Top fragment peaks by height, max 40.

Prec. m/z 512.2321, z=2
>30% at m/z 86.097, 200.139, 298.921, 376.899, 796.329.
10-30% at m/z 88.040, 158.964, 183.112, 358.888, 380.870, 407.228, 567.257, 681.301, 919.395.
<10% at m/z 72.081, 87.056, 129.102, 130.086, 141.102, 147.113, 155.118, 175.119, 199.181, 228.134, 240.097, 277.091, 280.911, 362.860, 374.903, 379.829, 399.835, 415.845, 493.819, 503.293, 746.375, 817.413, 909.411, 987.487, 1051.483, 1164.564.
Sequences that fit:
- NIDNC(+57.02)PYK [0.99]
Modifications: carbamidomethylation on C5
Calculated monoisotopic mass: 1022.4491 Da
Error: +0.5 ppm
Matched intensity: 42%
Bonds covered: 6 of 7
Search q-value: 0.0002
Protein match: Uncharacterized protein (NVIE_005870, A0A060HDJ7)
Residues: 77-84
Precursor neutral mass: 1022.450 Da
Residues the ladder does not order: P6-Y7
Fragment ions: immonium L/I at 86.097, a1 at 87.056, immonium D at 88.040, y1-H2O at 129.102, y1-NH3 at 130.086, y1 at 147.113, a2 at 200.139, b2 at 228.134, y3 at 407.228, y4 at 567.257, y5 at 681.301, y6 at 796.329, y7 at 909.411

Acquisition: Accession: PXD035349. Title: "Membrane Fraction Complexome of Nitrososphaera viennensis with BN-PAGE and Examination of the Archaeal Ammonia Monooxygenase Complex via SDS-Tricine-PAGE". The sample originates from Nitrososphaera viennensis EN76. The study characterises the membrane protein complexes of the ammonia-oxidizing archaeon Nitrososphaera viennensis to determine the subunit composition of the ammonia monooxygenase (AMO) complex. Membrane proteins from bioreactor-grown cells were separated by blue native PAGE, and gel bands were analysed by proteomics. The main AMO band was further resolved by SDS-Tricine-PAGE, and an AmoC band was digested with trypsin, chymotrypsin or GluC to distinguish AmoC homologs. The sample: strain: EN76; material: membrane fraction; medium: freshwater medium with ammonium chloride and pyruvate; setting: continuous bioreactor culture; extract: n-dodecyl-beta-D-maltoside solubilised membrane proteins, gel bands. The digest was prepared with trypsin. Acquisition instrument: Q Exactive HF. The peak lists were processed by MaxQuant, which moves fragments of known charge to their 1+ m/z.